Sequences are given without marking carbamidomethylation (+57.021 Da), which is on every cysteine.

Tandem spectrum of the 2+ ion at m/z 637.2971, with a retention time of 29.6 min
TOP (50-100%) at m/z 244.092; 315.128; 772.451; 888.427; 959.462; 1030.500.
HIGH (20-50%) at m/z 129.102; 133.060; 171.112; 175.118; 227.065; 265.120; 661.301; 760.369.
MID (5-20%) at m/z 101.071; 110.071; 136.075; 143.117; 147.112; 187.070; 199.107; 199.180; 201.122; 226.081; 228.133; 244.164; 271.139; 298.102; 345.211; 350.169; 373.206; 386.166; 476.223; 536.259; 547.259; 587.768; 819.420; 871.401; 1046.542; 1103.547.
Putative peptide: DQAAQVNAWDR
Estimated confidence: very strong
Molecular formula: C53H80N18O19 | Explained intensity: 61% | Bond coverage: 8 of 10 | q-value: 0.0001 | Peptide ends: one end was not made by the enzyme | Order not fixed by the main ion series: D1-Q2, W9-D10
Marked peaks:
y1+	175.118
y3+	476.223
y4+	547.259
y5+	661.301
y6+	760.369
y7+	888.427
y8+	959.462
y9+	1030.500
b2+	244.092
b3+	315.128
b4+	386.166
y7-NH3+	871.401
b2-H2O+	226.081
b2-NH3+	227.065
b3-NH3+	298.102
QV internal	228.133
QAA internal	271.139
Q immonium	101.071

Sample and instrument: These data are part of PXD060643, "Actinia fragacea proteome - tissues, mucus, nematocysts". The sample was prepared from Actinia fragacea. SDT lysis with sonication (tissues homogenised), FASP with trypsin digestion, C18 desalting; nano-LC-MS/MS on PepMap C18 column, Q Exactive HF, positive mode, data-dependent top-15 acquisition. Recorded for this sample: extract: SDT buffer protein extract, trypsin digest. The protease here was trypsin. Mass spectrometer: Q Exactive HF. Fragmentation method: HCD.